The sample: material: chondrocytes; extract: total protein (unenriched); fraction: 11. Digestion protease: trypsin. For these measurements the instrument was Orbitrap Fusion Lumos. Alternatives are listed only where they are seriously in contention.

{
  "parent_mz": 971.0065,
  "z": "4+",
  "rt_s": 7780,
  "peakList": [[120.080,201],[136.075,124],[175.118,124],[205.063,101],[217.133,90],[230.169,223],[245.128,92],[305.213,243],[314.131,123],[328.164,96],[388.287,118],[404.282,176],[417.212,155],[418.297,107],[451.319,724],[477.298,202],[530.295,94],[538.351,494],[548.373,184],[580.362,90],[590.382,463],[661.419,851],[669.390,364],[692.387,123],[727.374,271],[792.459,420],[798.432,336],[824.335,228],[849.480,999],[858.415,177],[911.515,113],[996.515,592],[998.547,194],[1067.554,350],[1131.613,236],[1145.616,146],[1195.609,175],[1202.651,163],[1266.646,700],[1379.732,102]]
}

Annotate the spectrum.
F immonium 120.080, internal GM[+15.9949] 205.063, internal PF-CO 217.133, internal PF 245.128, cleaved tag 305.213, internal PDT 314.131, internal PFTA 417.212, y1 451.319, b2 477.298, internal PFTAI 530.295, y2 538.351, b3 590.382, b4 661.419, y3 669.390, b5 792.459, y4 798.432, b6 849.480, y5 911.515, b7 996.515, y6 998.547, b8 1067.554, b9-CH4SO 1131.613, y7 1145.616, b9 1195.609, b10-CH4SO 1202.651, b10 1266.646, b11 1379.732

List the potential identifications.
[+304.2071]-TAIAMGM[+15.9949]AQALGPDTPFTAIAGSEIFSLEMSK[+304.2071], probability 99%

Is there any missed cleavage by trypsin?
None.

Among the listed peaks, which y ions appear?
y1, y2, y3, y4, y5, y6 and y7.